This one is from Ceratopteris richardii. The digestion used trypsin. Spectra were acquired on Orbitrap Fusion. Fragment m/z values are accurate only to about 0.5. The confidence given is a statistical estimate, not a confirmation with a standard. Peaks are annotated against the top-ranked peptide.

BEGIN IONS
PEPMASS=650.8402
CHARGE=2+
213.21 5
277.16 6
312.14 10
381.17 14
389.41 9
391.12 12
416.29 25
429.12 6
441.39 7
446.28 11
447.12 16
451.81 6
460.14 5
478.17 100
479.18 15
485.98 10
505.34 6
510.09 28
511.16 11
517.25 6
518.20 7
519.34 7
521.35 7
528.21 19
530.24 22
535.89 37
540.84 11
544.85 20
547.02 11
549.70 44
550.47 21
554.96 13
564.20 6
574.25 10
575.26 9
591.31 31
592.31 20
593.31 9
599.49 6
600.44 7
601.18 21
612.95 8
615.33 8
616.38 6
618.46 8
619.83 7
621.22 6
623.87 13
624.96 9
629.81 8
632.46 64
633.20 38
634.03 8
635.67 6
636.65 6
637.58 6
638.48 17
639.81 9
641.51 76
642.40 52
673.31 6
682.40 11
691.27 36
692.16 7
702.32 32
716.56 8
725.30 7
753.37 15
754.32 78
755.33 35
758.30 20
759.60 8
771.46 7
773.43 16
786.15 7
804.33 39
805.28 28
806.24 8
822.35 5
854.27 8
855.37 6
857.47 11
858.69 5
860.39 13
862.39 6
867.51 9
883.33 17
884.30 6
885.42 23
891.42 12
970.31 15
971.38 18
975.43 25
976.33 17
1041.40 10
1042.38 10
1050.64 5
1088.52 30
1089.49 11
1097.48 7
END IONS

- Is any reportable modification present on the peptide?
  Negative.

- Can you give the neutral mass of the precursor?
  Result 1299.666 Da; calc: (m/z − 1.00728) × 2.

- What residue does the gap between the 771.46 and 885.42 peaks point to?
  Gap: 113.96 | Match: asparagine (N) | Residue mass: 114.04

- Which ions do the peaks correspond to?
  precursor-H2O++ at 641.51, y7 at 702.32, y11 at 1088.52, y4 at 416.29, y10 at 975.43, b9 at 885.42, y5 at 530.24, y6 or y12++ at 601.18, y11++ at 544.85, b5 at 528.21, y10 13C at 976.33, y8 at 773.43, b8-H2O at 753.37, y9 at 860.39, y11 13C at 1089.49, b7-H2O at 682.40, a9 at 857.47, b9-H2O at 867.51, b4 at 441.39, b11 at 1097.48, b8 at 771.46, b2 at 213.21

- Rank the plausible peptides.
  VLIDSATANPDGK, 99%